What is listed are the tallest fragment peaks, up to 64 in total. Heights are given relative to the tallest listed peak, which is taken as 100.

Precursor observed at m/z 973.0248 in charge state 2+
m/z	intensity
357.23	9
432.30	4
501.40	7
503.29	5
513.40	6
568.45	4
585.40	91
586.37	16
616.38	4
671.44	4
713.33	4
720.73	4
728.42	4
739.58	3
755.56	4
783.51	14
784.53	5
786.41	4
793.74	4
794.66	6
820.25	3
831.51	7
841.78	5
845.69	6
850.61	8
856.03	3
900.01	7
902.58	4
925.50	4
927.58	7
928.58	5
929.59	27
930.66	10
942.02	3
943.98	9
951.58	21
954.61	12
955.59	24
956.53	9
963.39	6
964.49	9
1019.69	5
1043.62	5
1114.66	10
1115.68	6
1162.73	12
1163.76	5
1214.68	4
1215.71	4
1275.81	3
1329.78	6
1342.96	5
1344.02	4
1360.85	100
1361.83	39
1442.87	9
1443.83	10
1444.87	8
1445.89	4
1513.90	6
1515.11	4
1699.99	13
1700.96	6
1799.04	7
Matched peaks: b(3)+ 357.23, y(4)+ 432.30, y(5)+ 503.29, b(5)-NH3+ 568.45, b(5)+ 585.40, b(5)+ isotope 586.37, y(6)+ 616.38, a(7)+ 755.56, b(7)+ 783.51, b(7)+ isotope 784.53, y(8)+ 831.51, y(9)+ 902.58, b(9)+ 1043.62, b(10)+ 1114.66, b(10)+ isotope 1115.68, y(11)+ 1162.73, y(11)+ isotope 1163.76, b(12)+ 1329.78, y(13)+ 1360.85, y(13)+ isotope 1361.83, b(13)+ 1442.87, b(14)+ 1513.90, b(16)+ 1699.99, b(16)+ isotope 1700.96, b(17)+ 1799.04
Peptide call: VTRIDPTPYASQIAGEVK 99%
Molecular formula: C86H141N23O28; Calculated monoisotopic mass: 1944.0316 Da; Backbone bonds with an ion: 10 of 17; Order not shown by the fragments: V1-R3, I4-D5, P6-T7, P8-Y9, S11-Q12, G15-E16

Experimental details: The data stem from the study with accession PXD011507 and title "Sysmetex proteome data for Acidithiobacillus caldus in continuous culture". Species: Acidithiobacillus caldus. Reference proteome of the acidophilic sulfur-oxidising bacterium Acidithiobacillus caldus grown axenically in continuous culture, part of a biomining project studying planktonic and biofilm cells of single and mixed acidophile cultures on chalcopyrite. Conditions of this sample: strain: DSM 8584; genome: GCF_000175575.2; setting: axenic continuous culture, 38 °C; medium: Mackintosh basal salt medium with 5 mM potassium tetrathionate, pH 2.0. Enzyme: trypsin. Spectra were recorded on LTQ Orbitrap Elite using CID fragmentation. Fragment tolerance: 0.5 m/z.